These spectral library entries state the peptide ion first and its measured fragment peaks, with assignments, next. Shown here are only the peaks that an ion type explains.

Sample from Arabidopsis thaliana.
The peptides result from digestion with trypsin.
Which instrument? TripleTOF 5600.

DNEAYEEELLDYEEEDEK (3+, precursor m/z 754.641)
213.050 4 b2-NH3
229.118 9 int(LD)
230.078 6 b2
258.142 9 y2-H2O
342.089 6 b3-NH3
388.135 9 int(EEE)
391.177 9 y3
430.156 20 b4
501.216 7 int(EEEL)
520.220 13 y4
593.212 13 b5
649.265 36 y5
722.264 12 b6
760.292 9 y6-H2O
778.311 49 y6
834.274 10 b7-NH3
851.310 9 b7
941.373 27 y7
963.315 11 b8-NH3
980.338 24 b8
1056.406 100 y8
1076.406 5 b9-NH3
1093.433 8 b9
1151.479 4 y9-H2O
1169.483 37 y9
1282.548 7 y10
1394.573 1 y11-NH3
1467.579 3 b12-NH3
1484.609 3 b12
Assignment confidence: almost certain, 99%

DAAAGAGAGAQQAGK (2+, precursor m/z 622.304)
129.101 17 y1-H2O
159.078 16 a2
187.071 35 b2
204.135 15 y2
240.099 12 b3-H2O
258.112 44 b3
275.171 15 y3
328.160 15 int(AQQ)
368.152 14 b5-H2O
386.169 14 b5
403.229 12 y4
457.204 21 b6
496.223 21 b7-H2O
514.225 18 b7
531.288 10 y5
585.254 22 b8
602.334 14 y6
613.299 12 precursor-H2O^2
659.342 59 y7
730.390 25 y8
787.408 95 y9
841.383 8 b11
858.446 39 y10
898.449 8 y11-NH3
915.467 100 y11
952.427 14 b12-NH3
986.507 21 y12
1022.462 4 b13-H2O
1040.473 8 b13
Assignment confidence: almost certain, 99%

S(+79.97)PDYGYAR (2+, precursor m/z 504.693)
136.077 23 Imm-Y
167.083 4 b2-H3PO4
175.122 4 y1
221.093 8 int(YG)
229.125 5 y2-NH3
246.155 7 y2
265.054 3 b2
279.095 3 int(DY)
282.107 64 b3-H3PO4
336.120 4 int(DYG)
384.153 4 int(YGY)
409.217 6 y3
412.190 3 y7-H2O^2
449.218 6 y4-NH3
455.706 35 precursor-H3PO4^2
466.240 45 y4
495.689 3 precursor-H2O^2
629.307 100 y5
665.261 1 b6-H3PO4
726.332 1 y6-H2O
727.304 1 y6-NH3
744.328 22 y6
841.374 4 y7
Assignment confidence: almost certain, 99%